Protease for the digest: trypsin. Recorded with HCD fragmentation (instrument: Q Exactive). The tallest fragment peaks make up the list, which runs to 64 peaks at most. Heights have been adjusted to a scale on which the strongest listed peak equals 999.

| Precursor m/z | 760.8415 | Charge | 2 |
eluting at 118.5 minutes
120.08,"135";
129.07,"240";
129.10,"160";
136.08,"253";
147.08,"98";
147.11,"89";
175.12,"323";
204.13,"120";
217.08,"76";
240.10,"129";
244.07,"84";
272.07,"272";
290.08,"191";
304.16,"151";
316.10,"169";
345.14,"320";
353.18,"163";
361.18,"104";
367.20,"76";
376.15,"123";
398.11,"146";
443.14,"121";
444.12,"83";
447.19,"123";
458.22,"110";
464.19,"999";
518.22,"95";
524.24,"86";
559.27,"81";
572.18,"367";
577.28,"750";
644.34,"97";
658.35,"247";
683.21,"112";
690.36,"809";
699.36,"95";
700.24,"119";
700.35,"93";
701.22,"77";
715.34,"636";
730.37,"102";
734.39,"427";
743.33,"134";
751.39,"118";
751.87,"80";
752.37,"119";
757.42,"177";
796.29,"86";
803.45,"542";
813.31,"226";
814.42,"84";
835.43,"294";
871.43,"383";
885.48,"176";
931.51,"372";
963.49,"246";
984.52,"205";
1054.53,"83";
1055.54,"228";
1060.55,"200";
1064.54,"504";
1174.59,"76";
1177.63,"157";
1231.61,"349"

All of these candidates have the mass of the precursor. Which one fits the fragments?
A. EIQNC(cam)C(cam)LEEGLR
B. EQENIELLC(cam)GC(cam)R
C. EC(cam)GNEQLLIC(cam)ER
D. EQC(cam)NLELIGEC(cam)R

(C)

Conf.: 90%
Peak annotations:
- 464.19: y3
- 690.36: y5
- 577.28: y4
- 803.45: y6
- 931.51: y7
- 572.18: b5-18
- 1231.61: y10
- 175.12: y1
- 272.07: b2-18
- 1060.55: y8
- 290.08: b2
- 304.16: y2
- 443.14: b4-18
- 700.24: b6-18
- 444.12: b4-17
- 559.27: y4-18
- 701.22: b6-17
- 1174.59: y9
Probably co-isolated: TDQLTQTPLYGER, charge 2, m/z 761.38; its peaks: b2 217.08, b3 345.14, y3 361.18, b4 458.22, y6 734.39, y7 835.43, y8 963.49, y9 1064.54, y10 1177.63